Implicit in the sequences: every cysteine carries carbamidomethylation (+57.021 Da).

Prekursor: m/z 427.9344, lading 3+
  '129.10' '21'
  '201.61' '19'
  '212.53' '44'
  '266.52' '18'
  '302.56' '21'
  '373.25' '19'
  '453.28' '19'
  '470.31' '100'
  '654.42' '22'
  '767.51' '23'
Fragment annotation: 373.25 [y3 +VVR]; 470.31 [y4 +P]; 654.42 [y6 +AL]; 767.51 [y7 +L]; 453.28 [y4-NH3]
Candidates:
* IGTDKLALPVVR: 90%
Elemental formula: C58H104N16O16
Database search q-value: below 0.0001
Neutral mass: 1280.781 Da

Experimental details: Source species: Microbacterium sp. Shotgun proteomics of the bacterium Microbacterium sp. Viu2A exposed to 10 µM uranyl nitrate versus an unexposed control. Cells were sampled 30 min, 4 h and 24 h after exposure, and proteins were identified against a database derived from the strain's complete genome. Experimental condition: strain: Viu2A. Proteins were subjected to digestion with trypsin. Mass spectrometer used: Q Exactive HF.